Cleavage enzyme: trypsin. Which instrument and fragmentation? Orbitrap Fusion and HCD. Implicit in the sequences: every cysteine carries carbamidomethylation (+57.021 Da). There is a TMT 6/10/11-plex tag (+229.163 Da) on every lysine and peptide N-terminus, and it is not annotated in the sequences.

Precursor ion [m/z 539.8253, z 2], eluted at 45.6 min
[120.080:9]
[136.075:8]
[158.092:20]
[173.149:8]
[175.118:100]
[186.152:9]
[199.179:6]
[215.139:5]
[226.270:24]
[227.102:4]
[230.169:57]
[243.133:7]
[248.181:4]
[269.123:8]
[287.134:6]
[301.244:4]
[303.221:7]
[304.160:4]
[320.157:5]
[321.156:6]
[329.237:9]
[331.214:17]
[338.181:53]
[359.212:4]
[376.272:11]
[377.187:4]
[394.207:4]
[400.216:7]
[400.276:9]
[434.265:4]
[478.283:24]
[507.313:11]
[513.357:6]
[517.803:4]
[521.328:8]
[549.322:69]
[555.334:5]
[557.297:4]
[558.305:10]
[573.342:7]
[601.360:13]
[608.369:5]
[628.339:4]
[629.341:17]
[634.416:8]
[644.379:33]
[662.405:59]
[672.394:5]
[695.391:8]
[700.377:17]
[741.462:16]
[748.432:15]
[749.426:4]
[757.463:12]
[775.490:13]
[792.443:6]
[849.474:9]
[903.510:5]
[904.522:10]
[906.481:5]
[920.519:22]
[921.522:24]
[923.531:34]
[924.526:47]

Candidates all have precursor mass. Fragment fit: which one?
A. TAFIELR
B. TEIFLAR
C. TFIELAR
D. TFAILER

The answer is D, TFAILER.

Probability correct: 99%
Fragment ions:
mz,ion
175.12,y1
304.16,y2
601.36,y5
748.43,y6
331.21,b1
478.28,b2
549.32,b3
662.41,b4
775.49,b5
904.52,b6
158.09,y1-NH3
287.13,y2-NH3
400.22,y3-NH3
303.22,a1
521.33,a3
120.08,F immonium
230.17,cleaved tag